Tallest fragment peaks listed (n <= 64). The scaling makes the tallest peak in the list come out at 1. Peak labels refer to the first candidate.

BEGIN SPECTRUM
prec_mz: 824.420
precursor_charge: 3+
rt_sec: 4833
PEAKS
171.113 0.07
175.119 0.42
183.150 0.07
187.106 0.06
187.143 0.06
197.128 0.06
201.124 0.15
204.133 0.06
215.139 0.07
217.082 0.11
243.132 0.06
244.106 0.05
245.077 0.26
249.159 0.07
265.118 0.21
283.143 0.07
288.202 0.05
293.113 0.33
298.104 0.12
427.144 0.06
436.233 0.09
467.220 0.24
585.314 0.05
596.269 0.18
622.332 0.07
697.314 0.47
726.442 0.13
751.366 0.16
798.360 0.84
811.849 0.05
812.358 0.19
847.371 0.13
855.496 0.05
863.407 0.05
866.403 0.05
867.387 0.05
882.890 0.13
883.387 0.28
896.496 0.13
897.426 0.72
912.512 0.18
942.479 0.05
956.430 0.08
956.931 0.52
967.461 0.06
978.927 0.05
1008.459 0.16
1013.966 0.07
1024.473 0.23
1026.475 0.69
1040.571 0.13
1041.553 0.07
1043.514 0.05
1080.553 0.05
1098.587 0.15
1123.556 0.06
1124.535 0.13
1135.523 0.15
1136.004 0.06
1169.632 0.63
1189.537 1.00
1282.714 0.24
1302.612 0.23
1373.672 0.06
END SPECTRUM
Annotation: none made
Top hit: unassigned

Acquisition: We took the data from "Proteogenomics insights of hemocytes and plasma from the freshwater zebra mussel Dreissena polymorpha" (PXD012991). Organism of origin: Dreissena polymorpha. Proteins were subjected to digestion with trypsin. MS/MS acquired on Q Exactive.